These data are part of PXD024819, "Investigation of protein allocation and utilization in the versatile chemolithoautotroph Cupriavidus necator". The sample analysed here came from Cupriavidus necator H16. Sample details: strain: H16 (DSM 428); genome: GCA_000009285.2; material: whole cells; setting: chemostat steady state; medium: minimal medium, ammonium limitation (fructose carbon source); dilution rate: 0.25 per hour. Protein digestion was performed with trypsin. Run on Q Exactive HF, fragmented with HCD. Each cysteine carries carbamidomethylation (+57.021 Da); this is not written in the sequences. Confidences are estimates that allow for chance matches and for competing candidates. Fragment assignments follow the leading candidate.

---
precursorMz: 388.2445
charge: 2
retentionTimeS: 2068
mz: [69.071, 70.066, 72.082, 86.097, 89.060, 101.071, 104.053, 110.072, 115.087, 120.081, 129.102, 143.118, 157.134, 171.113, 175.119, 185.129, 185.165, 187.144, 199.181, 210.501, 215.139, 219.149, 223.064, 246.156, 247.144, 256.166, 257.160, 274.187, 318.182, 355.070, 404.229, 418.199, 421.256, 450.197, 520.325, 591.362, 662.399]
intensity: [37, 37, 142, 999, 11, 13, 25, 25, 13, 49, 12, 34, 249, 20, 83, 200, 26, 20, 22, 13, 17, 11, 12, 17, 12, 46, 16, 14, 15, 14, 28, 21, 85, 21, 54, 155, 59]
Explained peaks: 72.082 V immonium, 86.097 L/I immonium, 120.081 F immonium, 143.118 int(AV-CO), 157.134 a(2), 171.113 int(AV), 175.119 y(1), 185.129 b(2), 219.149 int(VF-CO), 247.144 int(VF), 256.166 b(3), 257.160 y(2)-NH3, 274.187 y(2), 318.182 int(AVF), 404.229 y(3)-NH3, 421.256 y(3), 520.325 y(4), 591.362 y(5), 662.399 y(6)
Hits:
1) IAAVFVR (99%)
Mods: none | Elemental formula: C37H62N10O8 | Bonds covered: 6 of 6 | Order not shown by the fragments: none